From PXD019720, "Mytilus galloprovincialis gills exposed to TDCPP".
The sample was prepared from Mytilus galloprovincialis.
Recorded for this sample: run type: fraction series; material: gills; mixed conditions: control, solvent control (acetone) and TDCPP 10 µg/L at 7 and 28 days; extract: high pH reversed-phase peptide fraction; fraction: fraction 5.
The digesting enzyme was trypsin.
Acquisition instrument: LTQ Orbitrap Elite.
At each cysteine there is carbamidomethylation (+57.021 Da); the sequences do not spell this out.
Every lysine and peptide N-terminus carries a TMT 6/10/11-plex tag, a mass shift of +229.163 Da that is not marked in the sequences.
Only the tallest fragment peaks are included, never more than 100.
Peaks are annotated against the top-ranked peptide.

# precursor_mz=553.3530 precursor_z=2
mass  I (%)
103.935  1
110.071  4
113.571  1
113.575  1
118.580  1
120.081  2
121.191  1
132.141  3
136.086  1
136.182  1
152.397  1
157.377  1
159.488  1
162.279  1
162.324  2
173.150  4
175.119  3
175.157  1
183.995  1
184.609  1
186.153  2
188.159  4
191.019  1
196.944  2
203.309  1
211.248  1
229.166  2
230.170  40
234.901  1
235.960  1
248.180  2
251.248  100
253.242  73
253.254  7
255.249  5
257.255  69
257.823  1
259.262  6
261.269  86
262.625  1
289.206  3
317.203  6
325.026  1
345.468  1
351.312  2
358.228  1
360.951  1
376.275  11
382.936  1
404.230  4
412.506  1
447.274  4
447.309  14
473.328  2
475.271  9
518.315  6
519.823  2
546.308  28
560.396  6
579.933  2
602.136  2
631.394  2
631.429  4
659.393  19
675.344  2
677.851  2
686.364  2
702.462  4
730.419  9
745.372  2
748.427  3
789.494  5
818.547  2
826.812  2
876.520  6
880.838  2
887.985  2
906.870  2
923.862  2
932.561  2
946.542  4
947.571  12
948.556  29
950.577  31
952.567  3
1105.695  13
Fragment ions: 230.17 is tag ion, 289.21 is a1+, 317.20 is b1+, 376.28 is y1+, 404.23 is b2+, 447.27 is a3+, 447.31 is y2+, 475.27 is b3+, 518.32 is a4+, 546.31 is b4+, 560.40 is y3+, 631.39 is a5+, 631.43 is y4+, 659.39 is b5+, 702.46 is y5+, 730.42 is b6+, 789.49 is y6+, 1105.70 is prec+
Best hit: SSAAIAK, 0.99
Formula: C43[13C]8H90N10[15N]2O14
Theoretical neutral mass: 1104.6909 Da
Explained intensity: 26%
Bonds covered: 6 of 6
Neutral mass: 1104.691 Da